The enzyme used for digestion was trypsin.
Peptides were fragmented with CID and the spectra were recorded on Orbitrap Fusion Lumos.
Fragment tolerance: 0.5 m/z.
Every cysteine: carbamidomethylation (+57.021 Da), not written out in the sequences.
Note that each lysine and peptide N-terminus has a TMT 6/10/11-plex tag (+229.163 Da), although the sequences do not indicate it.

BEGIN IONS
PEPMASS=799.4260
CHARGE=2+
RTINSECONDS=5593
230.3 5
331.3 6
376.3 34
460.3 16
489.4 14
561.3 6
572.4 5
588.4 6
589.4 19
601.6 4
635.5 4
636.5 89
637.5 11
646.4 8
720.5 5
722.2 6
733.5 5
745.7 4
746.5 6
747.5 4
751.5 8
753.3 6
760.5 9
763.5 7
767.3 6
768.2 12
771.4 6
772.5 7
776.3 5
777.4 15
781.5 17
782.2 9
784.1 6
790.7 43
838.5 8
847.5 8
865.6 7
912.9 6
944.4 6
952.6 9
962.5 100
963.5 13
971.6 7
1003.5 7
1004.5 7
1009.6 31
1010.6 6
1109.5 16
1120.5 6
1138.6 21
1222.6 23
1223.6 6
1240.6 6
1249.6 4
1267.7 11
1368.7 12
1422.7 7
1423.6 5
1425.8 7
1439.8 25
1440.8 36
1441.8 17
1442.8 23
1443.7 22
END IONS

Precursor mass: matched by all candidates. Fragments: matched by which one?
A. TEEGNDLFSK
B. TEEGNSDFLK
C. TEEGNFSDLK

B. Per candidate, the matched b and y ions number 12 for A, 18 for B and 14 for C.

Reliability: 99%
Annotated peaks: 962.5 = b7+; 636.5 = y3+; 790.7 = p-H2O++; 376.3 = y1+; 1009.6 = y7+; 1222.6 = b9+; 1138.6 = y8+; 589.4 = b3+; 1109.5 = b8+; 460.3 = b2+; 489.4 = y2+; 963.5 = b7+ 13C; 637.5 = y3+ 13C; 1267.7 = y9+; 760.5 = b5+; 952.6 = y6+; 838.5 = y5+; 646.4 = b4+; 751.5 = y4+; 847.5 = b6+; 1010.6 = y7+ 13C; 561.3 = a3+; 944.4 = b7-H2O+; 331.3 = b1+; 1120.5 = y8-H2O+; 1223.6 = b9+ 13C; 733.5 = y4-H2O+; 1249.6 = y9-H2O+